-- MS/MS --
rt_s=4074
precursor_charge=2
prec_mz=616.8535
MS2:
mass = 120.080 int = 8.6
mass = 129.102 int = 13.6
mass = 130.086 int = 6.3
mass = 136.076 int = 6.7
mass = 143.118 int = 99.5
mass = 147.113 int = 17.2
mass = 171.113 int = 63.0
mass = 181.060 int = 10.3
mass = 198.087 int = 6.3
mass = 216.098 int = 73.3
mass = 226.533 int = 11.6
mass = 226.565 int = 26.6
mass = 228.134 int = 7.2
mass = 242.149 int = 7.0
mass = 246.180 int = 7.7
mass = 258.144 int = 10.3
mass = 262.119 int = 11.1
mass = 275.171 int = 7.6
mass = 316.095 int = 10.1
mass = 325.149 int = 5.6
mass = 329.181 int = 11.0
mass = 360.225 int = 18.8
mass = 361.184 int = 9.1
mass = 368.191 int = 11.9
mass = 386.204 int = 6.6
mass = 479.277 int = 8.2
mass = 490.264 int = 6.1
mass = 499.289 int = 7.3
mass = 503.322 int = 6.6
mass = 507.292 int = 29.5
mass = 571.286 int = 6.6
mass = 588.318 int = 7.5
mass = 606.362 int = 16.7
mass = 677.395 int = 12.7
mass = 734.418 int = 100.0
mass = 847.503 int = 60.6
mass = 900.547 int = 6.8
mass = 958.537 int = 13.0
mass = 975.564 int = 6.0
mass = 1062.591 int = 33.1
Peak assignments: y1 +K 147.113 | y2 +V 246.180 | y3 +N 360.225 | y4 +F 507.292 | y5 +V 606.362 | y6 +A 677.395 | y7 +G 734.418 | y8 +L 847.503 | y9 +Q 975.564 | y10 +S 1062.591 | b2 +AV 171.113 | b3 +S 258.144 | b4 +Q 386.204 | b5 +L 499.289 | y1-H2O 129.102 | y1-NH3 130.086 | y4-NH3 490.264 | y9-NH3 958.537 | b4-H2O 368.191 | a2 143.118 | int(SQ-H2O) 198.087 | int(SQ) 216.098 | int(GAV) 228.134 | int(QL) 242.149 | int(FN) 262.119 | int(SQL) 329.181 | int(VFN) 361.184 | imm F 120.080
Leading candidate: AVSQLGAVFNVK
Assignment confidence: secure
Modifications: none
Elemental formula: C56H93N15O16
Precursor mass error: -0.0 ppm
Bonds covered: 10 of 11
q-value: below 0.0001
From protein: ABC-type Fe3+-hydroxamate transport system, periplasmic component (Ferpe_0795, H9UBL8)
Species: Fervidobacterium pennivorans
Precursor neutral mass: 1231.692 Da
Order not fixed by the main ion series: A1-V2

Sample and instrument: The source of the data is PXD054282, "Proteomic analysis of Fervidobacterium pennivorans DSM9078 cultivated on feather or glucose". organism=Fervidobacterium pennivorans DSM 9078. The digest was prepared with trypsin. The mass spectrometer was Orbitrap Exploris 480.